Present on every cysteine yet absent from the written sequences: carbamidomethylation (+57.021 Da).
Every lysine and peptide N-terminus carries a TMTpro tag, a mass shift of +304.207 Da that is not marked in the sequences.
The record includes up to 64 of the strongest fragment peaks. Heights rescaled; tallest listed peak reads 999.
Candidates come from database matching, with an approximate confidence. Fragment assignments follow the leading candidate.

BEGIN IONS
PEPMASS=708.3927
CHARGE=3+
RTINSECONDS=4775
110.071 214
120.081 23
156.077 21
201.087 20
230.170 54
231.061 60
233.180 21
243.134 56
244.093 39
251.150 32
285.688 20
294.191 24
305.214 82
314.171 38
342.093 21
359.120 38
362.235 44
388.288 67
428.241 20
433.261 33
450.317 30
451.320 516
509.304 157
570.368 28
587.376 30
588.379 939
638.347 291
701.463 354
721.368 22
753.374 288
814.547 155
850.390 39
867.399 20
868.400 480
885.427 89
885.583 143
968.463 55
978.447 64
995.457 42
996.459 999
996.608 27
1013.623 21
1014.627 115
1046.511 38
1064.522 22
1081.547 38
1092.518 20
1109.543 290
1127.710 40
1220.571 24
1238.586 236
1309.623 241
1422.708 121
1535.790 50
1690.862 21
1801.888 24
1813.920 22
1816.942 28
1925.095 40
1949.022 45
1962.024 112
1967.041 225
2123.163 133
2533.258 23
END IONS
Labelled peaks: 451.320 = y1; 588.379 = y2; 701.463 = y3; 814.547 = y4; 885.583 = y5; 1014.627 = y6; 1127.710 = y7; 362.235 = b1; 509.304 = b2; 638.347 = b3; 753.374 = b4; 868.400 = b5; 996.459 = b6; 1109.543 = b7; 1238.586 = b8; 1309.623 = b9; 1422.708 = b10; 1535.790 = b11; 570.368 = y2-H2O; 996.608 = y6-H2O; 850.390 = b5-H2O; 978.447 = b6-H2O; 1092.518 = b7-NH3; 1220.571 = b8-H2O; 968.463 = a6; 1081.547 = a7; 2123.163 = precursor; 201.087 = internal EA; 231.061 = internal DD; 243.134 = internal IE; 244.093 = internal DQ; 251.150 = internal LH; 314.171 = internal IEA; 359.120 = internal DDQ; 110.071 = immonium H; 120.081 = immonium F; 305.214 = cleaved tag
Shortlist:
- GFEDDQIEALLHK: 99%
Modifications: only the fixed ones
Chemical formula: C83[13C]14H153N19[15N]4O29
Monoisotopic mass: 2122.1556 Da
Explained intensity: 85%
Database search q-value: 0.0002
Protein: Presequence protease, mitochondrial (Pitrm1, A0A0G2K6D5)
Stretches of unproven order: none

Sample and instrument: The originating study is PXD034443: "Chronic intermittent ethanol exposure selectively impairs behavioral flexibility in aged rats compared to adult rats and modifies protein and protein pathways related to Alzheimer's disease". Organism of origin: Rattus norvegicus. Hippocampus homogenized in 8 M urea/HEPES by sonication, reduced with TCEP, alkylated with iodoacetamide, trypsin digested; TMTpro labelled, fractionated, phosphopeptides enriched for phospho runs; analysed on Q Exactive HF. The sample: material: hippocampus; time: young adult (8 weeks old at start); tmt mix: ethanol gavage and water gavage rats; fraction: 22. The peptides result from digestion with trypsin. Acquired on Q Exactive HF.